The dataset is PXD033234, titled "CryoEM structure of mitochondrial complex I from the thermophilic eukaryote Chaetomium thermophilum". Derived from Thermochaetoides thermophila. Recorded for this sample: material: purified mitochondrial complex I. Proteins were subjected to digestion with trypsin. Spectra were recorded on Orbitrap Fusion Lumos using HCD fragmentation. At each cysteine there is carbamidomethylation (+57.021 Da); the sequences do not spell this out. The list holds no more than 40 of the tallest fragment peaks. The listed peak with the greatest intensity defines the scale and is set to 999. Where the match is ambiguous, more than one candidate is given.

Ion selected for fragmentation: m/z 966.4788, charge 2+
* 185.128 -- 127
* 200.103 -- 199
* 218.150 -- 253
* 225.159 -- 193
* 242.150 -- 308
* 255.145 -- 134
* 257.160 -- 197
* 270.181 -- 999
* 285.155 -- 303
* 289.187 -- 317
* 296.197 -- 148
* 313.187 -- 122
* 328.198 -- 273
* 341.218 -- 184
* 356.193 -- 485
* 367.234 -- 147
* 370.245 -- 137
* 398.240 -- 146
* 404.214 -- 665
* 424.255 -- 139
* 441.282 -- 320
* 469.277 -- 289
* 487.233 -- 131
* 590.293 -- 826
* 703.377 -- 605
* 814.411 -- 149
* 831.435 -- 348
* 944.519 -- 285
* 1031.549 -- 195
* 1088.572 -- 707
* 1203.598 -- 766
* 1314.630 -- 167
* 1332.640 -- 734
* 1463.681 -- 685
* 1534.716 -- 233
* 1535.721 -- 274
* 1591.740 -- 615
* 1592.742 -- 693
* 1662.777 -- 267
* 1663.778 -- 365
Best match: GVIAGAMEDGSLQLWDAAK - 99%
PTMs: none; Molecular formula: C84H134N22O28S; Calculated monoisotopic mass: 1930.9459 Da; Mass error: -1.5 ppm; Share of listed intensity explained: 85%; Bond coverage: 15 of 18
Matched peaks: y2 218.150 | y3 289.187 | y4 404.214 | y5 590.293 | y6 703.377 | y7 831.435 | y8 944.519 | y9 1031.549 | y10 1088.572 | y11 1203.598 | y12 1332.640 | y13 1463.681 | y14 1534.716 | y15 1591.740 | y16 1662.777 | b3 270.181 | b4 341.218 | b5 398.240 | b6 469.277 | y7-NH3 814.411 | y12-H2O 1314.630 | a5 370.245 | a6 441.282 | internal IA 185.128 | internal AGA 200.103 | internal LQ 242.150 | internal IAGA 313.187 | y14 M+1 1535.721 | y15 M+1 1592.742 | y16 M+1 1663.778